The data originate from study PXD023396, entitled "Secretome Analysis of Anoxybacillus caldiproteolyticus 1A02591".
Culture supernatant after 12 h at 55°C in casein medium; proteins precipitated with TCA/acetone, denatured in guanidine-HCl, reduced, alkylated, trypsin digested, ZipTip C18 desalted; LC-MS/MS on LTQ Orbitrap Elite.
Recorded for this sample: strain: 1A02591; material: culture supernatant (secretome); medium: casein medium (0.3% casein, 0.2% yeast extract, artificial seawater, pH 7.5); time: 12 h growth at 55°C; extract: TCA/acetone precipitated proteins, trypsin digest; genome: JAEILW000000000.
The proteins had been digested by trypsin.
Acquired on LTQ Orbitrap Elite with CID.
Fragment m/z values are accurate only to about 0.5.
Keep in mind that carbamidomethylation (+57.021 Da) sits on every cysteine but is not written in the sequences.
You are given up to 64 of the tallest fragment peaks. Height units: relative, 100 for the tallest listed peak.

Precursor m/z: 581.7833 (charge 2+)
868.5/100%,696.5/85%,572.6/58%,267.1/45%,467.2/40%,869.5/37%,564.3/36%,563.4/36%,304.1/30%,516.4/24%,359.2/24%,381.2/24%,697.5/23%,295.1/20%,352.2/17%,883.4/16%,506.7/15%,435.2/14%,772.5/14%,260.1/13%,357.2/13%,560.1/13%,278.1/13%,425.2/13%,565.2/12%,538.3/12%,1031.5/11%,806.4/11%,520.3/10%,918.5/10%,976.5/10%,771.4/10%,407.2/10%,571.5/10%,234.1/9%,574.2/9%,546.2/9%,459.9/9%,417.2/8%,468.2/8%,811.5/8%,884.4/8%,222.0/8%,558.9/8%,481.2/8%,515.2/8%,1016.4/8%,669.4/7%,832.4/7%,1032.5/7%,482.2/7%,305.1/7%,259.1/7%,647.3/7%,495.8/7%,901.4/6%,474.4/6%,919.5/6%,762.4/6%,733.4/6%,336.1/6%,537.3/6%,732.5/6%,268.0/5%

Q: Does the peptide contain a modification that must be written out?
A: Nope.

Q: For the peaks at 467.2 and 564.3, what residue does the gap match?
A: gap=97.1; residue=proline (P); residue mass=97.1

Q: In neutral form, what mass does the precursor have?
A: Computed: 1161.552 Da. Method: (m/z − 1.00728) × 2.

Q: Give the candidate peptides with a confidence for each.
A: MYGDPNQPIK
Chance of being right: 0.99

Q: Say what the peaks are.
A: y2 at 260.1 | a2 at 267.1 | b2 at 295.1 | b3 at 352.2 | y3 at 357.2 | b4 at 467.2 | b4 isotope at 468.2 | y9 2+ at 516.4 | b5-H2O at 546.2 | b5 at 564.3 | b5 isotope at 565.2 | precursor-H2O 2+ at 572.6 | y6 at 696.5 | y6 isotope at 697.5 | b7 at 806.4 | y7 at 811.5 | y8 at 868.5 | y8 isotope at 869.5 | b9 at 1016.4 | y9 at 1031.5 | y9 isotope at 1032.5